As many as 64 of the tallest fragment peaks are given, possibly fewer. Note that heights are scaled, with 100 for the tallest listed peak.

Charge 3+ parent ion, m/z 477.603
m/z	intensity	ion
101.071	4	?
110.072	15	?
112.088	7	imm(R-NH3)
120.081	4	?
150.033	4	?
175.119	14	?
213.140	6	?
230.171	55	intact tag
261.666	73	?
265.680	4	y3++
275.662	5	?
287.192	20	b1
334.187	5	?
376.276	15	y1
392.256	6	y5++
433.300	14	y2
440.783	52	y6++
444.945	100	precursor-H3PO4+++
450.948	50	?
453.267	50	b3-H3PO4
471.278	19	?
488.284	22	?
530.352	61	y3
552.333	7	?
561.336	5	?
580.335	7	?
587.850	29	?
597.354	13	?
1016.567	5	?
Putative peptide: (tmt)-GPS(ph)PPRPGK(tmt)
ID confidence: 0.99
Elemental formula: C55[13C]8H106N15[15N]2O18P
Explained intensity: 57%
Protein: Anoctamin-8 (Ano8, Q6PB70)
Species: Mus musculus
Order not shown by the fragments: P2-S3, P5-R6

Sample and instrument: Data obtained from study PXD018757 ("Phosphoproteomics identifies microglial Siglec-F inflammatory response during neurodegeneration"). Sample from Mus musculus. Conditions of this sample: method: TMT labelled, phosphopeptide enrichment, LC-MS/MS. Peptides were generated by digestion with trypsin. Precursor fragmentation: HCD.